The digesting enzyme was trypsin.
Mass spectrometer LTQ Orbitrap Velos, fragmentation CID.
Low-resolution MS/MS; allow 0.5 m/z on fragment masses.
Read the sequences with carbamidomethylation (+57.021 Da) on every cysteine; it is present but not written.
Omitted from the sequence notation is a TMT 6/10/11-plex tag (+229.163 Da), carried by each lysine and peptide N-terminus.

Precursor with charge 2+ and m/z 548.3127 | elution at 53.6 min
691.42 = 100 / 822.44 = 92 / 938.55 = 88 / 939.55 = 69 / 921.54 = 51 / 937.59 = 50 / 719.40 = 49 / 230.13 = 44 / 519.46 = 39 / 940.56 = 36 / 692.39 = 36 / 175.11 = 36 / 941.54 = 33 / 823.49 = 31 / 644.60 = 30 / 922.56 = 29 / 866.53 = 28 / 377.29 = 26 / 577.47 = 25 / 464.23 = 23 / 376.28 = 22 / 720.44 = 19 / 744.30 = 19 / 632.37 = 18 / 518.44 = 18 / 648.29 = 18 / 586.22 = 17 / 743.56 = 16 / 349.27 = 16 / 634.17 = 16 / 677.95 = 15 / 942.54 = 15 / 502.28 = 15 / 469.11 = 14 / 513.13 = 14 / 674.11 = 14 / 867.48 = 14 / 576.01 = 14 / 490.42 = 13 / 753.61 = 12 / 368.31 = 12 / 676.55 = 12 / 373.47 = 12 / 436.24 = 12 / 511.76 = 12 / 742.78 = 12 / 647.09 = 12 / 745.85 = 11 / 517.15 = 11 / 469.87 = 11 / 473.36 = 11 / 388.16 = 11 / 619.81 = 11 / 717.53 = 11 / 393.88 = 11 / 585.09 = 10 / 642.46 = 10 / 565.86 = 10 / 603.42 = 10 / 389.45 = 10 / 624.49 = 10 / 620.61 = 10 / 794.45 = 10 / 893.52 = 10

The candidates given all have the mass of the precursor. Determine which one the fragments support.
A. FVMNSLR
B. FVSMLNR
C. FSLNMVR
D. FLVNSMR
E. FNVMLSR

Option C. b and y ions that find a matching peak: 5 for A, 5 for B, 10 for C, 5 for D and 4 for E.

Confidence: 99%
Assignments: 175.11 is y1, 519.46 is y4, 632.37 is y5, 719.40 is y6, 377.29 is b1, 464.23 is b2, 577.47 is b3, 691.42 is b4, 822.44 is b5, 921.54 is b6, 502.28 is y4-NH3, 349.27 is a1, 436.24 is a2, 692.39 is b4 iso1, 720.44 is y6 iso1, 823.49 is b5 iso1, 922.56 is b6 iso1